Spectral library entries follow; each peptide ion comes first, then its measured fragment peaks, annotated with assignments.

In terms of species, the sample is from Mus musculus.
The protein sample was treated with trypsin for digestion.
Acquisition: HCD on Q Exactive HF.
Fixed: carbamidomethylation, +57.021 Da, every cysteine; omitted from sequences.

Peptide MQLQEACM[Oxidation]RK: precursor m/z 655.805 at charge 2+
[104.0531,322] "imm(M)"; [125.6939,65]; [129.1023,896] "y1-H2O"; [130.0864,372] "y1-NH3"; [147.1129,538] "y1";
[149.0747,189]; [162.6260,74]; [175.1184,68]; [189.6435,65]; [197.8371,63];
[212.1066,223]; [218.1507,146]; [240.1337,78]; [243.0803,142] "b2-NH3"; [260.1057,656] "b2";
[262.1529,70]; [303.9625,89]; [305.1815,295]; [373.1898,159] "b3"; [420.2080,206];
[434.6293,65]; [526.2526,166] "y8++"; [526.7621,68]; [614.3019,105]; [617.3273,169];
[618.2889,77]; [622.8088,609]; [623.3116,999]; [646.3075,143]; [647.3021,116];
[681.3170,102] "y5"; [703.3707,82]; [746.3580,147] "y6-CH4SO"; [774.3918,78]; [810.3615,118] "y6";
[825.4158,105]; [874.4174,200] "y7-CH4SO"; [878.3943,77]; [923.4145,77]; [938.4140,120] "y7";
[940.4344,233]; [987.4902,184]; [1004.4301,154]; [1005.4333,177]; [1051.4989,255] "y8";
[1070.4927,95]; [1098.4958,105]; [1162.5211,101] "y9-NH3"
Assignment confidence: 0.99

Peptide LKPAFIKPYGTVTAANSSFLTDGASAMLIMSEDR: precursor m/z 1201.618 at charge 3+
[284.1243,129]; [290.1467,109] "y2"; [303.9468,495]; [316.1662,99] "internal PAF"; [325.0445,106];
[401.2540,134]; [429.2473,169] "internal PAFI"; [456.1936,81]; [506.2188,235] "y4"; [518.2559,96] "internal PYGTV";
[557.3422,143] "b5"; [637.2592,685] "y5"; [670.4247,133] "b6"; [741.4210,112]; [750.3409,291] "y6";
[863.4249,345] "y7"; [994.4662,285] "y8"; [1054.5723,106]; [1065.5039,405] "y9"; [1152.5383,739] "y10";
[1223.5736,171] "y11"; [1231.6195,462]; [1280.6010,699] "y12"; [1282.5677,123]; [1395.6191,652] "y13";
[1472.6943,108]; [1487.8633,121] "b14"; [1496.6661,999] "y14"; [1558.8596,110]; [1609.7523,433] "y15";
[1611.8428,100]; [1756.8141,247] "y16"; [1843.8192,116]; [2044.9243,152] "y19"
Assignment confidence: 0.99

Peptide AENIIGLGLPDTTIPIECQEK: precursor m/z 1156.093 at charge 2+
[158.9584,33]; [159.0698,30]; [200.1396,42] "internal NI-CO"; [201.0865,31] "b2"; [211.5797,57];
[211.6031,57]; [228.1335,66] "internal NI"; [240.1331,31]; [242.1494,39]; [288.2028,33];
[303.9380,46]; [303.9714,32]; [315.1292,235] "b3"; [316.1250,30]; [341.2198,41] "internal NII";
[357.1785,32] "internal ENI"; [383.1930,44] "internal GLPD"; [400.2213,131] "a4"; [401.2144,32]; [428.2124,188] "b4";
[468.2070,32]; [485.2350,32]; [496.2767,65]; [513.3023,39] "a5"; [541.2979,62] "b5";
[553.2946,59]; [564.2437,96] "y4"; [581.2914,71] "b6-NH3"; [598.3146,79] "b6"; [638.3168,33];
[655.3400,58]; [666.3791,68]; [693.2875,83] "y5"; [694.3806,54] "b7-NH3"; [711.4042,77] "b7";
[740.4328,44] "a8"; [751.3924,104] "b8-NH3"; [757.3253,55]; [768.4219,131] "b8"; [863.4880,33] "b9-H2O";
[864.4938,33] "b9-H2O iso1"; [881.5078,66] "b9"; [882.4987,39]; [885.4133,31] "y7-H2O"; [903.4235,999] "y7";
[933.2067,39]; [1016.4953,35] "y8"; [1101.5255,33]; [1117.5369,58]; [1172.5907,39];
[1218.6042,120] "y10"; [1219.5834,63]; [1293.6433,33]; [1393.6263,39]; [1412.6732,45] "y12-H2O";
[1430.6827,847] "y12"; [1483.6133,38]; [1507.7535,33]; [1543.7610,116] "y13"; [1600.7860,275] "y14";
[1713.8188,44]; [1770.8802,153] "y16"; [1771.8586,137]; [1884.9358,32]
Assignment confidence: 0.99

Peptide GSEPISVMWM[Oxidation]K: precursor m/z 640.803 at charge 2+
[101.0713,115]; [102.0552,636] "imm(E)"; [104.0530,85] "imm(M)"; [110.0715,999]; [117.0659,83] "a2";
[120.0806,175]; [127.0502,324] "b2-H2O"; [129.1022,973] "y1-H2O"; [130.0498,86]; [130.0861,195] "y1-NH3";
[136.0756,809]; [145.0604,110] "b2"; [147.1127,309] "y1"; [159.0915,80] "imm(W)"; [175.1191,270];
[181.1095,211]; [183.1491,736]; [185.1649,129]; [187.1441,217]; [197.1290,146];
[199.0707,75]; [199.1799,94]; [201.1229,118]; [209.1048,272]; [211.1437,253];
[215.1388,266]; [227.1018,122]; [243.1333,95]; [256.0923,210] "b3-H2O"; [294.1472,189] "y2";
[299.1383,485]; [327.1325,200]; [429.1074,80]; [472.2557,92] "y8-CH4SO++"; [480.2255,187] "y3";
[485.2683,103]; [504.2569,215] "y8++"; [520.7874,113]; [530.3055,230]; [547.2690,153] "y4-CH4SO";
[604.8055,88]; [611.2679,292] "y4"; [645.3275,100]; [646.3381,138] "y5-CH4SO"; [691.3776,80];
[710.3314,140] "y5"; [733.3707,404] "y6-CH4SO"; [741.9034,82]; [790.3911,80]; [797.3688,727] "y6";
[797.8948,337]; [799.3847,92]; [802.4341,103]; [846.4438,125]; [855.4095,520];
[890.4329,76]; [890.9269,670]; [910.4546,144] "y7"; [939.4982,102]; [943.5102,274] "y8-CH4SO";
[969.5258,258]; [1007.5069,293] "y8"; [1040.5583,130]; [1155.5847,113]
Assignment confidence: 0.99